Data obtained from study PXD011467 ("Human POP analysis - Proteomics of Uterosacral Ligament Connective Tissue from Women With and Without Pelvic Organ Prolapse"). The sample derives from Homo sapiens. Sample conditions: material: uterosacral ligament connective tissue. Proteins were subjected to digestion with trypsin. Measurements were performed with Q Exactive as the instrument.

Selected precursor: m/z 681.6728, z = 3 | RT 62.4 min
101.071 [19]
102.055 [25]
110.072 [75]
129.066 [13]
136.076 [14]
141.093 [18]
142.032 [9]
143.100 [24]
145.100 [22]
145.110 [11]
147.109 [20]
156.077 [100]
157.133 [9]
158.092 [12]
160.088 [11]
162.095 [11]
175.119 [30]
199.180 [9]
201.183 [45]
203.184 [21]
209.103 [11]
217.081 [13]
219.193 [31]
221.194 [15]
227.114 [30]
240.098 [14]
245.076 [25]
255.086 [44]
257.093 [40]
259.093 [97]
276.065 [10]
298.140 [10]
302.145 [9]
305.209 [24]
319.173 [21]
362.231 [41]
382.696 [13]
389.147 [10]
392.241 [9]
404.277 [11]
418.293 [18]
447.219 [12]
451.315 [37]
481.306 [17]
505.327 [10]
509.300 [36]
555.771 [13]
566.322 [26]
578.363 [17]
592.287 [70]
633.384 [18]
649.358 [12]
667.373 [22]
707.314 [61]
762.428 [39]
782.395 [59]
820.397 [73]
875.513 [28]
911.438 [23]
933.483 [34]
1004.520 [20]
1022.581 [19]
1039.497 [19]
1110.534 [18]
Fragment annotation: 101.071 immonium Q | 102.055 immonium E | 158.092 y1-NH3+ | 160.088 y3++ | 175.119 y1+ | 302.145 y3-NH3+ | 319.173 y3+ | 362.231 b1+ | 389.147 int IDC(cam) | 481.306 a2+ | 509.300 b2+ | 566.322 b3+ | 592.287 y5+ | 649.358 b4-H2O+ | 667.373 b4+ | 707.314 y6+ | 782.395 b5+ | 820.397 y7+ | 911.438 b6+ | 933.483 y8+ | 1004.520 y9+ | 1039.497 b7+ | 1110.534 b8+
Peptide call: (itraq8)-GFGTDEQAIIDC(cam)LGSR
Posterior probability: 0.99
PTMs: an iTRAQ 8-plex tag on the N-terminus and carbamidomethylation on C12
Calculated mass: 2042.0046 Da
Precursor error: -3.9 ppm
Matched intensity: 40%
Bond coverage: 13 of 15
From protein: Annexin A11 (ANXA11, P50995)
Protein positions: 215-230
Taxon: Homo sapiens
Order not fixed by the main ion series: C12-L13, G14-S15